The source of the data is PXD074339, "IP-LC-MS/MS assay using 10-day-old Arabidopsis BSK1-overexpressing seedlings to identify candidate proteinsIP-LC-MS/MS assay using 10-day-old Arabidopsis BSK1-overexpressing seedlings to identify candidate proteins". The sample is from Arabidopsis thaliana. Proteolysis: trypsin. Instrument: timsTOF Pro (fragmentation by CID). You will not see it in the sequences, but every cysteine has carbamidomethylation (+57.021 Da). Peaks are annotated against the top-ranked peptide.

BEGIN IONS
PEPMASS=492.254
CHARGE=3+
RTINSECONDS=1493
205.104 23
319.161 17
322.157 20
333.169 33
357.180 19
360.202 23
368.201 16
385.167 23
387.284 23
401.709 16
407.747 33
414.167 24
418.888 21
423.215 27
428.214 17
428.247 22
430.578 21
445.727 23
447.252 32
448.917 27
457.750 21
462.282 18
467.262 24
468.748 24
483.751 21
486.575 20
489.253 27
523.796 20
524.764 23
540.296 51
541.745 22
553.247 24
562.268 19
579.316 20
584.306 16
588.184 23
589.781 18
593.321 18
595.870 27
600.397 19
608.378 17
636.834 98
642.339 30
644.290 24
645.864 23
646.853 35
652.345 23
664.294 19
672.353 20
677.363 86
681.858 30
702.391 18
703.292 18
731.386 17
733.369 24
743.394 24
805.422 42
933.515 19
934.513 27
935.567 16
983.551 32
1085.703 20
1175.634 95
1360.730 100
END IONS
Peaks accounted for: 540.296 [y4]; 677.363 [y5]; 805.422 [y6]; 933.515 [y7]; 467.262 [y7²⁺]; 523.796 [y8²⁺]; 1175.634 [y9]; 1360.730 [y11]; 579.316 [y9-H2O²⁺]; 636.834 [y10-NH3²⁺]; 672.353 [y11-NH3²⁺]; 652.345 [b7-H2O]; 486.575 [precursor-NH3³⁺]; 357.180 [NEI internal]
Possible identities:
- GGANEIKQHAFFR, 99%
Modified residues: none; Monoisotopic mass: 1473.7477 Da; Share of listed intensity explained: 36%; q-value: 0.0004; Order not fixed by the main ion series: A3-N4, A10-R13